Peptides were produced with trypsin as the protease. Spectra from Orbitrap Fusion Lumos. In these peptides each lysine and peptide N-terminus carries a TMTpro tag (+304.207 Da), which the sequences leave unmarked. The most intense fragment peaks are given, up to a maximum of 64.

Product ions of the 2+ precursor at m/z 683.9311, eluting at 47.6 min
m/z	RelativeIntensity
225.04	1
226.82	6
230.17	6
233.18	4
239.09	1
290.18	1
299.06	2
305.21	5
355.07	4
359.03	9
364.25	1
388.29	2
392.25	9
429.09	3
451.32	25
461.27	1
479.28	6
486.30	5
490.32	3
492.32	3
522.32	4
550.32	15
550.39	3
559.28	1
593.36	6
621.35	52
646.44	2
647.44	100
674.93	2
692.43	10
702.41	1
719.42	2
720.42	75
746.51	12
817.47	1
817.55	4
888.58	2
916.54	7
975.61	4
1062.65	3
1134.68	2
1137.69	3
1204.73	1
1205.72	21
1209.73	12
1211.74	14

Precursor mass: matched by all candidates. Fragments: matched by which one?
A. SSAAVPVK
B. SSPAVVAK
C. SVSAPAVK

Pick A, SSAAVPVK.

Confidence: near certain, 99%
Fragment ions: cleaved tag 305.21, a1 364.25, b1 392.25, y1 451.32, b2-H2O 461.27, b2 479.28, a3 522.32, b3 550.32, y2 550.39, a4 593.36, b4 621.35, y3 647.44, precursor-H2O++ 674.93, a5 692.43, b5-H2O 702.41, b5 720.42, y4 746.51, b6 817.47, y5 817.55, y6 888.58, b7 916.54, y7 975.61